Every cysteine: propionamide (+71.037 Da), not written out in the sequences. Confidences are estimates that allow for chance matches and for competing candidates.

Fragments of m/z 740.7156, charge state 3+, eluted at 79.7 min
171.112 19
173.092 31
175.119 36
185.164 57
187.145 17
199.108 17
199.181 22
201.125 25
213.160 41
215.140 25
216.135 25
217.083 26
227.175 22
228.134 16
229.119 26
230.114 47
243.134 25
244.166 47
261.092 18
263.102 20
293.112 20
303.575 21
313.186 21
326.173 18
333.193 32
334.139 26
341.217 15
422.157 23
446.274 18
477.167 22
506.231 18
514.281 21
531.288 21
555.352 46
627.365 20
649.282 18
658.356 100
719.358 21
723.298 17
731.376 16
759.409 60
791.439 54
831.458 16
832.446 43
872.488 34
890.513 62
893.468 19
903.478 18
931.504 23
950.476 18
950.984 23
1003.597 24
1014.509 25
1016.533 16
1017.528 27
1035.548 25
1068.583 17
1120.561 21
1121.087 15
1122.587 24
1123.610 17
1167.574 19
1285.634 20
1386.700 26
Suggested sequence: ATFDAISKTYSYLTPDLWK 99%
PTMs: none
Molecular formula: C105H154N22O31
Calculated mass: 2219.1150 Da
Mass error: +4.5 ppm
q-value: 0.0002
Stretches of unproven order: A1-T2, I6-K8, P15-D16, W18-K19
Explained peaks:
171.112 19 (?)
173.092 31 (b2)
175.119 36 (?)
185.164 57 (?)
187.145 17 (?)
199.108 17 (?)
199.181 22 (?)
201.125 25 (?)
213.160 41 (?)
215.140 25 (?)
216.135 25 (?)
217.083 26 (?)
227.175 22 (?)
228.134 16 (?)
229.119 26 (?)
230.114 47 (?)
243.134 25 (?)
244.166 47 (?)
261.092 18 (?)
263.102 20 (?)
293.112 20 (?)
303.575 21 (?)
313.186 21 (?)
326.173 18 (int. PDL)
333.193 32 (y2)
334.139 26 (int. FDA)
341.217 15 (?)
422.157 23 (?)
446.274 18 (y3)
477.167 22 (?)
506.231 18 (b5)
514.281 21 (?)
531.288 21 (?)
555.352 46 (?)
627.365 20 (?)
649.282 18 (?)
658.356 100 (y5)
719.358 21 (?)
723.298 17 (?)
731.376 16 (b13++)
759.409 60 (y6)
791.439 54 (?)
831.458 16 (?)
832.446 43 (?)
872.488 34 (y7)
890.513 62 (?)
893.468 19 (y15++)
903.478 18 (?)
931.504 23 (?)
950.476 18 (?)
950.984 23 (y16++)
1003.597 24 (?)
1014.509 25 (?)
1016.533 16 (?)
1017.528 27 (y8-H2O)
1035.548 25 (y8)
1068.583 17 (?)
1120.561 21 (?)
1121.087 15 (?)
1122.587 24 (y9)
1123.610 17 (?)
1167.574 19 (b11-H2O)
1285.634 20 (y10)
1386.700 26 (y11)
Likely also present: SEMEIVFLENLR [z=2] - y1 175.119, b2 217.083, b4 477.167, y4 531.288, y6 791.439, y7 890.513, y8 1003.597

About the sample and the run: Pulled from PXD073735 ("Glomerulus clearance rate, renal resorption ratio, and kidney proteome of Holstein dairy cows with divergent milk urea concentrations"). Taxonomy: Bos taurus. Conditions of this sample: strain: German Holstein; material: kidney cortex and medulla; medium: total mixed ration, 15% crude protein. Digested with trypsin. The mass spectrometer was Q Exactive HF.